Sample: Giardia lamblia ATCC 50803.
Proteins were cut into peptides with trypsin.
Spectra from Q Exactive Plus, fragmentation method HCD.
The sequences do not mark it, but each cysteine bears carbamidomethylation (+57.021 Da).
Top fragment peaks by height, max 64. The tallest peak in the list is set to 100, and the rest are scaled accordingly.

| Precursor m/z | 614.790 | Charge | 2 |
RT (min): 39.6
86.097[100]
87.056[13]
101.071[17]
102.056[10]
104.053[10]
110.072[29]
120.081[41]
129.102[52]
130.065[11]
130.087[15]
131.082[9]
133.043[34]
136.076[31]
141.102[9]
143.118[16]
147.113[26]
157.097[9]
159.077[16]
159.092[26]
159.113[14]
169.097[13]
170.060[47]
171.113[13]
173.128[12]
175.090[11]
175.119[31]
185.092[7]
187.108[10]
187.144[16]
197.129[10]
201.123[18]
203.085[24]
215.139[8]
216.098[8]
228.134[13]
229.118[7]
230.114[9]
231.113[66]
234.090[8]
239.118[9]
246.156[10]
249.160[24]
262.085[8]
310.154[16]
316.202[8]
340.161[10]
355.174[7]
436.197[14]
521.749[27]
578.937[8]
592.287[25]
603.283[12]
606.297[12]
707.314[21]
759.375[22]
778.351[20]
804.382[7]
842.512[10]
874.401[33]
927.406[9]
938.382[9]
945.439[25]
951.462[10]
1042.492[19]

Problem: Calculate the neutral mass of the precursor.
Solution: 1227.565 Da [(m/z − 1.00728) × 2].

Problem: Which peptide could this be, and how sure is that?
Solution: {"WPAN(+0.98)GVNNEAR": 0.99}

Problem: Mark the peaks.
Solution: immonium N 87.056, immonium E 102.056, immonium W 159.092, y1 175.119, y2 246.156, b3 355.174, y10 2+ 521.749, y5 603.283, y7 759.375, y8 874.401, y9 945.439, y10 1042.492

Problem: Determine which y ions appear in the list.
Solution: y1, y2, y5, y7, y8, y9 and y10.

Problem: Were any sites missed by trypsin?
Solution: No missed sites.